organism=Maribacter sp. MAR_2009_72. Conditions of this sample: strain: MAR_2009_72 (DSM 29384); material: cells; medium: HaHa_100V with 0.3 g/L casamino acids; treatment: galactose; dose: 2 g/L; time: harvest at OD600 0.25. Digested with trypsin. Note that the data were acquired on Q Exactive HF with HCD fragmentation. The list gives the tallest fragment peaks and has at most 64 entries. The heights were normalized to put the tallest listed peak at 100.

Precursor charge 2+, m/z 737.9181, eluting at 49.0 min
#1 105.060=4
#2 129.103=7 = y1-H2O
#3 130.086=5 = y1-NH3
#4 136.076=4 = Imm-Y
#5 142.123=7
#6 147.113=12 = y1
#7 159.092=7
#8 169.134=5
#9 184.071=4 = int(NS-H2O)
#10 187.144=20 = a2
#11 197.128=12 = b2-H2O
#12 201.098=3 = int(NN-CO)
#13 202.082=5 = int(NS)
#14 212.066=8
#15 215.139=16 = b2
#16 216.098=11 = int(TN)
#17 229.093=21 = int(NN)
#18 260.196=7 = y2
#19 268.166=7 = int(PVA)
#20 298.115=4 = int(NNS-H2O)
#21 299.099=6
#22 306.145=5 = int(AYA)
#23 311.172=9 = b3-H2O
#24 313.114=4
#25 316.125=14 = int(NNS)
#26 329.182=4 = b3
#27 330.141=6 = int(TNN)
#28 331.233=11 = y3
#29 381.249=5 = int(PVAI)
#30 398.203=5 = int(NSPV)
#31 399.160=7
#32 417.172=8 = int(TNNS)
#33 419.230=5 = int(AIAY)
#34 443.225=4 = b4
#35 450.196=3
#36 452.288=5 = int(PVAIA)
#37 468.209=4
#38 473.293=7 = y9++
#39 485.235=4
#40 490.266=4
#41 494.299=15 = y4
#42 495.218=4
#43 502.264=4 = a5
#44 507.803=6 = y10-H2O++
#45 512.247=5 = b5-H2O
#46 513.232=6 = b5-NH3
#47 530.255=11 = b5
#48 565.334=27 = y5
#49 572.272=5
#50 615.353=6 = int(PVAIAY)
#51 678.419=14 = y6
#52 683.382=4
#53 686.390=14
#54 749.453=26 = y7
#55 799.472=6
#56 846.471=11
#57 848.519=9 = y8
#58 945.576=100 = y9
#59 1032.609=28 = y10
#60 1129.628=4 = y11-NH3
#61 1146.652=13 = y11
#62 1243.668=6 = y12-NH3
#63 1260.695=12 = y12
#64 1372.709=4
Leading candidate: ITNNSPVAIAYAIK
ID confidence: 0.99
Modifications: none | Share of listed intensity explained: 82% | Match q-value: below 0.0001 | Observed mass: 1473.822 Da | Order taken from the database: I1-T2